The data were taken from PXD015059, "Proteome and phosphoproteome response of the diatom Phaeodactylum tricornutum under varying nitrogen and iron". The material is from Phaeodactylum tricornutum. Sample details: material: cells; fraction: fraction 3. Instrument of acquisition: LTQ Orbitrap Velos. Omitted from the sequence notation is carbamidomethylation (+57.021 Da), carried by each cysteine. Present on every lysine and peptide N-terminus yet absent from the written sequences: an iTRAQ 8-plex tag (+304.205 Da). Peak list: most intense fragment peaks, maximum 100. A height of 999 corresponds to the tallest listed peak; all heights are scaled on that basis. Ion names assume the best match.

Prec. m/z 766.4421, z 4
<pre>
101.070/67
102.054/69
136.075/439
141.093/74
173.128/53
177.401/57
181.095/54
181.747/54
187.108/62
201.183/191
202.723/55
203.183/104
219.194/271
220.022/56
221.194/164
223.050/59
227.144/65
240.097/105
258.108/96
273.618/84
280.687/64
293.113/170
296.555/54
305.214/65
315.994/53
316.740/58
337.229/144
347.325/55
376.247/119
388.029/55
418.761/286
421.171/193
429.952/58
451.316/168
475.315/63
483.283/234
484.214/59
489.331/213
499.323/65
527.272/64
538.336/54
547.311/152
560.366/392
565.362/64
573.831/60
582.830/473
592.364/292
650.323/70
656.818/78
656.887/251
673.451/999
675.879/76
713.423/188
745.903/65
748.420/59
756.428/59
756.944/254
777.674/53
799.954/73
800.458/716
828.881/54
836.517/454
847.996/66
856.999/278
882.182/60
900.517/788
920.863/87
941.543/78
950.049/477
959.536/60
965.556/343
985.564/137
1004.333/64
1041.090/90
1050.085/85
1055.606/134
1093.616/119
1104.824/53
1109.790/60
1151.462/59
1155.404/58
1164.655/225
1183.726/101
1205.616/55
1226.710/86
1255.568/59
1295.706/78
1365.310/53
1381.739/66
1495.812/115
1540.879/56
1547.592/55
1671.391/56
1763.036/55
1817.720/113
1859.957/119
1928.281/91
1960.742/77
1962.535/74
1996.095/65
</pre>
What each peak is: 101.070: immonium Q, 102.054: immonium E, 136.075: immonium Y, 187.108: internal-VS, 240.097: internal-EQ-H2O, 258.108: internal-EQ, 293.113: internal-YE, 305.214: whole tag, 376.247: b1, 421.171: internal-YEQ, 451.316: y1, 489.331: b2, 560.366: b3, 565.362: y2, 592.364: y5++, 656.887: y6++, 673.451: b4, 713.423: y7++, 748.420: y8-NH3++, 756.944: y8++, 800.458: y9++, 836.517: b5, 847.996: y10-H2O++, 856.999: y10++, 900.517: y11++, 941.543: y12-NH3++, 950.049: y12++, 965.556: b6, 985.564: y13++, 1041.090: y14-NH3++, 1093.616: b7, 1164.655: b8, 1183.726: y5
Candidate sequences:
1) AIALYEQAVSLSSLEGEKNK (almost certain)
Modifications: only the fixed ones
Formula: C115[13C]21H228N33[15N]3O42
Precursor error: -1.1 ppm
Explained intensity: 58%
Order taken from the database: G16-K18